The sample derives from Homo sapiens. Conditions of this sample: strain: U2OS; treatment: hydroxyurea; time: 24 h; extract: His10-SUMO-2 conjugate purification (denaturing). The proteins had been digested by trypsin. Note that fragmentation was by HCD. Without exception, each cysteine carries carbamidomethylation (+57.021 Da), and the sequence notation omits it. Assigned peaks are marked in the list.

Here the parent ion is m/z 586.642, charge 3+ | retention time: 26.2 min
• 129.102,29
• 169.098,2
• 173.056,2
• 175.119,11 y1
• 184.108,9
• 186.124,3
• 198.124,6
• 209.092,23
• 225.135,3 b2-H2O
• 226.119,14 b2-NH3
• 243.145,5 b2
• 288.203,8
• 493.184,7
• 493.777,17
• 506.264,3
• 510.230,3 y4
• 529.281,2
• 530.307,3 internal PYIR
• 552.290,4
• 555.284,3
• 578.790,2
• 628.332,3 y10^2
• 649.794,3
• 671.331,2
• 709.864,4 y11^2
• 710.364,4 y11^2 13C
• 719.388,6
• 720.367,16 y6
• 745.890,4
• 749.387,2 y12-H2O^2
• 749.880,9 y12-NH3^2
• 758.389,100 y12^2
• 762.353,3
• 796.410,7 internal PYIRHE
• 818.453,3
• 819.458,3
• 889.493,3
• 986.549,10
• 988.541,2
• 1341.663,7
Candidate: NKPYIRHEPIGYDR
Est. probability: 90%
Modifications: none
Elemental formula: C79H120N24O22
Calculated monoisotopic mass: 1756.9009 Da
Bond coverage: 6 of 13
Neutral mass: 1756.904 Da